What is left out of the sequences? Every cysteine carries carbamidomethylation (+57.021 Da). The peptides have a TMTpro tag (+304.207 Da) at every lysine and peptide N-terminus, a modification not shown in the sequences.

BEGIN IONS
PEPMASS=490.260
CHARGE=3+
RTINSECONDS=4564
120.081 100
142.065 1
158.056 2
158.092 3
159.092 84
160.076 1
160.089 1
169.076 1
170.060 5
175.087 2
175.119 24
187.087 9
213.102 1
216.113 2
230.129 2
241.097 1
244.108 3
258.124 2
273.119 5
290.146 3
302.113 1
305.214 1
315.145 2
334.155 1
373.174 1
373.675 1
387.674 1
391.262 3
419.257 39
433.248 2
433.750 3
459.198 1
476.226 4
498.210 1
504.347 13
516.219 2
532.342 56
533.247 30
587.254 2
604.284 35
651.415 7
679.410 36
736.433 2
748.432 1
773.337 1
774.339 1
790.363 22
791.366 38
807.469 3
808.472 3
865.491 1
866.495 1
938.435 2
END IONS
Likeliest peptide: NLFWAGWDR
Certainty: 0.99
Runners-up: none
Calculated mass: 1467.7584 Da
Matched intensity: 85%
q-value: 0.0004
Measured neutral mass: 1467.758 Da
Stretches of unproven order: none
Fragment ions:
m/z 120.08: immonium F
m/z 158.09: y1-NH3
m/z 159.09: immonium W
m/z 175.12: y1
m/z 216.11: internal GW-CO
m/z 244.11: internal GW
m/z 258.12: y4-H2O++
m/z 273.12: y2-NH3
m/z 290.15: y2
m/z 302.11: internal WD
m/z 305.21: cleaved tag
m/z 315.15: internal WAG
m/z 334.16: internal FW
m/z 391.26: a1
m/z 419.26: b1
m/z 459.20: y3-NH3
m/z 476.23: y3
m/z 504.35: a2
m/z 516.22: y4-NH3
m/z 532.34: b2
m/z 533.25: y4
m/z 587.25: y5-NH3
m/z 604.28: y5
m/z 651.42: a3
m/z 679.41: b3
m/z 773.34: y6-NH3
m/z 790.36: y6
m/z 865.49: b4

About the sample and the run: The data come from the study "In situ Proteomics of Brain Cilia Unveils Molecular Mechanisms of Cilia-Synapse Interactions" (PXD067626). Sample from Mus musculus. Sample conditions: extract: streptavidin-enriched biotinylated proteins; fraction: fraction 11. For digestion, trypsin was used. Fragmentation type: HCD.